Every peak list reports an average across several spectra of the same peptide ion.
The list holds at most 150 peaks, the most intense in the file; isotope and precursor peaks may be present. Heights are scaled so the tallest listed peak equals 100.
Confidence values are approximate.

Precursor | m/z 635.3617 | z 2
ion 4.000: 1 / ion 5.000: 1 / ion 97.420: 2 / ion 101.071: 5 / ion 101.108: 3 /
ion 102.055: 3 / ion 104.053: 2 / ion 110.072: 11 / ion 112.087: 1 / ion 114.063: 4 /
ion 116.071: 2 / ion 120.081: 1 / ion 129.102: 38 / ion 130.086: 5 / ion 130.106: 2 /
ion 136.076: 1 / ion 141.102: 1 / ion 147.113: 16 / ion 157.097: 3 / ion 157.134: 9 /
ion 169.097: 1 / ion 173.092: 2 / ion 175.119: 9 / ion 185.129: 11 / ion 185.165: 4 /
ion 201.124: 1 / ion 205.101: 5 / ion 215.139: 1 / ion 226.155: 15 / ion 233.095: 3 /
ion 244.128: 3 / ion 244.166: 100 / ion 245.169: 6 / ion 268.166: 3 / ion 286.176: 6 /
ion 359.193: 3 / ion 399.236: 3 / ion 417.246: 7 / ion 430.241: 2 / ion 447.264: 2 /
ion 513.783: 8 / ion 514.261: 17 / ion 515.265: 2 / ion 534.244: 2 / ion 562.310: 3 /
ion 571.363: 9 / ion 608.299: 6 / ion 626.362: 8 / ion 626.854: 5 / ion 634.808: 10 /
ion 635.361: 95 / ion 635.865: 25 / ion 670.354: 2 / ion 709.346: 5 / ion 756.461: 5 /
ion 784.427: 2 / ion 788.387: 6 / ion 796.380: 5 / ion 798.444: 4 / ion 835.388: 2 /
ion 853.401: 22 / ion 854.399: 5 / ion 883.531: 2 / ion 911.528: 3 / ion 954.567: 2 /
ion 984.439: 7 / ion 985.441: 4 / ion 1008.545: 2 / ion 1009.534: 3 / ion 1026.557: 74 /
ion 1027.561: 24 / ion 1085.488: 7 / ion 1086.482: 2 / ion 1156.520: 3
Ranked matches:
- IERN[Deamidated]GVKIDPK (confidence 99%)
Chemical formula: C55H96N16O18; Explained intensity: 71%; Protein match: DNA polymerase I (polA, P00582); Taxon: Escherichia coli; Order not shown by the fragments: I1-R3, G5-V6
Matched peaks:
147.113 y1+
244.166 y2+
359.193 y3+
756.461 y7+
399.236 b3+
514.261 b4+
670.354 b6+
798.444 b7+
911.528 b8+
1026.557 b9+
513.783 b9++
562.310 b10++
129.102 y1-H2O+
130.086 y1-NH3+
226.155 y2-H2O+
447.264 b8-H2O++
1008.545 b9-H2O+
1009.534 b9-NH3+
215.139 a2+
883.531 a8+
626.362 parent-H2O++
626.854 parent-NH3++
635.361 parent++
157.097 int GV
101.108 immonium K
102.055 immonium E
112.087 immonium R-NH3
130.106 y1-H2O+ iso1
245.169 y2+ iso1
515.265 b4+ iso1
635.865 parent++ iso1
1027.561 b9+ iso1

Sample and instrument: The sample derives from Escherichia coli. Fragmented using HCD.